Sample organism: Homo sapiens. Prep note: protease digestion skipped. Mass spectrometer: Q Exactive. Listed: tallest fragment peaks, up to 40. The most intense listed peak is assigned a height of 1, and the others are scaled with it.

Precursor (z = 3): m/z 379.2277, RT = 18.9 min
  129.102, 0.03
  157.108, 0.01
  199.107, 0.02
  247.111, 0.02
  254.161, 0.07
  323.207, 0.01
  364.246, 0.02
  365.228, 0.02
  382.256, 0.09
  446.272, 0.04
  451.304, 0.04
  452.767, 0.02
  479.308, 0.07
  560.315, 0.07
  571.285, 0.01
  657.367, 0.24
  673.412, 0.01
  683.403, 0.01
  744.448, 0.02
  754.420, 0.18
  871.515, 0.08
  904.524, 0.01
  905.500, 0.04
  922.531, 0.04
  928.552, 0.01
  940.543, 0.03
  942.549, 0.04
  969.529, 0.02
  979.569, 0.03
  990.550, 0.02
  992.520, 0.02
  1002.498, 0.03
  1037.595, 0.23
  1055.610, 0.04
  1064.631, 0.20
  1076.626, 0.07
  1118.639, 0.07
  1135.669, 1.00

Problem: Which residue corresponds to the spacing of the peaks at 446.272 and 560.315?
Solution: Spacing 114.043 -> asparagine (N), residue mass 114.043.

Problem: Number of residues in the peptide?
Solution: Residue count: 10.

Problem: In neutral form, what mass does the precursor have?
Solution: 1134.661 Da, the result of (m/z minus 1.00728) times 3.

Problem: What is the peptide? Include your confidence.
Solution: RPKPPNVRTA 99%

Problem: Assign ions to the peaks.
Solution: y4+ = 446.272, y5+ = 560.315, y6+ = 657.367, y7+ = 754.420, y9+ = 979.569, b2+ = 254.161, b3+ = 382.256, b4+ = 479.308, b3-H2O+ = 364.246, b3-NH3+ = 365.228, b8-NH3+ = 928.552, prec+ = 1135.669, internal-PKP = 323.207